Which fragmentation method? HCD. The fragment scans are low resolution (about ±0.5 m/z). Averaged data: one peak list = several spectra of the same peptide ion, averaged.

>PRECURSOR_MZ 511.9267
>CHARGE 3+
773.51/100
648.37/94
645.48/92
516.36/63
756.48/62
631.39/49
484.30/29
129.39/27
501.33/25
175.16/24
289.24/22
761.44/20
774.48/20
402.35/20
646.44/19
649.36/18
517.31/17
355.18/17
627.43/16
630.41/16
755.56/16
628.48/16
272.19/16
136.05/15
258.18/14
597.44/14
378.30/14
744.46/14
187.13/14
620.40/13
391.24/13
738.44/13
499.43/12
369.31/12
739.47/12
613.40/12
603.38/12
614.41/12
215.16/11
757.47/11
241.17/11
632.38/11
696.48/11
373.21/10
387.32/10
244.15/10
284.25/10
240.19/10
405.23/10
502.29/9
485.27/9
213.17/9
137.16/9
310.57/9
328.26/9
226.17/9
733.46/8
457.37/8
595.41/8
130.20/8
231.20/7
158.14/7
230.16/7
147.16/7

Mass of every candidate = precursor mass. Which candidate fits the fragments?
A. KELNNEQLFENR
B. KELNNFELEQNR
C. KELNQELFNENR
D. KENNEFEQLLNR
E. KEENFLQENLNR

Pick E, KEENFLQENLNR. Matched fragment ions of the b and y series: 5 for A, 6 for B, 7 for C, 5 for D and 12 for E.

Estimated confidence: 99%
Peak annotations: 175.16 y(1) | 289.24 y(2) | 402.35 y(3) | 516.36 y(4) | 645.48 y(5) | 773.51 y(6) | 258.18 b(2) | 501.33 b(4) | 648.37 b(5) | 761.44 b(6) | 158.14 y(1)-NH3 | 272.19 y(2)-NH3 | 627.43 y(5)-H2O | 240.19 b(2)-H2O | 241.17 b(2)-NH3 | 484.30 b(4)-NH3 | 631.39 b(5)-NH3 | 230.16 a(2) | 620.40 a(5) | 387.32 b(3) or y(6)^2 | 485.27 b(4)-NH3 M+1 | 502.29 b(4) M+1 | 632.38 b(5)-NH3 M+1 | 646.44 y(5) M+1 | 649.36 b(5) M+1 | 774.48 y(6) M+1